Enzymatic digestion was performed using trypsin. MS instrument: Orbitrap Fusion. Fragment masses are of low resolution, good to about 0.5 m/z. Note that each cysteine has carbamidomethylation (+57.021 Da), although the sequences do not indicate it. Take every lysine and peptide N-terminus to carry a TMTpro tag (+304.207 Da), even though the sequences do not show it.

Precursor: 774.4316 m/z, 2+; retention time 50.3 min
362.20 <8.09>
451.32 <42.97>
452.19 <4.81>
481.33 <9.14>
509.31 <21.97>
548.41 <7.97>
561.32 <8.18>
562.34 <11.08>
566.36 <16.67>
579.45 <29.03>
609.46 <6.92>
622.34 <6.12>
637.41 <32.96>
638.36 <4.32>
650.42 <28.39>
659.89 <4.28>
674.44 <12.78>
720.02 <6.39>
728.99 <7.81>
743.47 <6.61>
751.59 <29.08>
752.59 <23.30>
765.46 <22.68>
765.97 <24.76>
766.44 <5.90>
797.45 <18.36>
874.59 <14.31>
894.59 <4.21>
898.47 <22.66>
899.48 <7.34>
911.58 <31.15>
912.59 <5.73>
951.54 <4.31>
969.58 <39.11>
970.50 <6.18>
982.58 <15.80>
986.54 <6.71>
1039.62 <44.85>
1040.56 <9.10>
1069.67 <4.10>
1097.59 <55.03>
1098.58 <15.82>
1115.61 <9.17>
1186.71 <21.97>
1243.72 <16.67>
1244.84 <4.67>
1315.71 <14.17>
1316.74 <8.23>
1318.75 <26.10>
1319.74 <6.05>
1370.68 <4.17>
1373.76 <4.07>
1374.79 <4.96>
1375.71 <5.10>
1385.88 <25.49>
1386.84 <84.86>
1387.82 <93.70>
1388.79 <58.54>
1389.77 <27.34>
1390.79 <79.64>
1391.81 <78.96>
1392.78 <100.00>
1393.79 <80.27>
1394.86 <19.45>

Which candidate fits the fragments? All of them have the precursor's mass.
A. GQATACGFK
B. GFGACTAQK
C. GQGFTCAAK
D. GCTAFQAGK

(B)
How many b and y ions does each candidate match? 5 for A, 16 for B, 4 for C and 7 for D.

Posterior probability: 0.99
Labelled peaks:
362.20: b1
451.32: y1
452.19: y1 13C
481.33: a2
509.31: b2
548.41: b3-H2O
561.32: y2-H2O
562.34: y2-NH3
566.36: b3
579.45: y2
609.46: a4
637.41: b4
638.36: b4 13C
650.42: y3
751.59: y4
765.46: parent-H2O++
797.45: b5
894.59: y5-NH3
898.47: b6
899.48: b6 13C
911.58: y5
912.59: y5 13C
951.54: b7-H2O
969.58: b7
970.50: b7 13C
982.58: y6
1039.62: y7
1040.56: y7 13C
1069.67: a8
1097.59: b8
1098.58: b8 13C
1186.71: y8